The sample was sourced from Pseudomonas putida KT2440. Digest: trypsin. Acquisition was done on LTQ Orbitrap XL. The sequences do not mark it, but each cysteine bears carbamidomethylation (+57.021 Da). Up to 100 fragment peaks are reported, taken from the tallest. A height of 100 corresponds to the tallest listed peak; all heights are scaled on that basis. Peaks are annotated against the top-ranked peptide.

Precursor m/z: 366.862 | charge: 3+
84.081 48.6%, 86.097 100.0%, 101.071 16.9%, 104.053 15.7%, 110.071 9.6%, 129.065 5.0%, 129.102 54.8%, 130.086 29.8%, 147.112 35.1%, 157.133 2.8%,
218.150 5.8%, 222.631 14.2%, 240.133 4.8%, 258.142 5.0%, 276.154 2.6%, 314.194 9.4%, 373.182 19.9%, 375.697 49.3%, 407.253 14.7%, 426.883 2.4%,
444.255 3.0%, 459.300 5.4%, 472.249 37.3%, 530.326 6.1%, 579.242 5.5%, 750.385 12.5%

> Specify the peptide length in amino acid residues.
9 residues long.

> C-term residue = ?
Lysine, i.e. K.

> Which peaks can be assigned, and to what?
147.112 y1 +K | 218.150 y2 +A | 579.242 y5 +DDM | 407.253 b3 +IRH | 750.385 b6 +LDD | 375.697 b6 2+ | 129.102 y1-H2O | 130.086 y1-NH3 | 84.081 immonium K-NH3 | 86.097 immonium L/I | 104.053 immonium M | 110.071 immonium H

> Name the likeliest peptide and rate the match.
#1 IRHLDDMAK	99%

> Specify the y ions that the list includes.
y1, y2 and y5.

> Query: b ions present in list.
b3 and b6.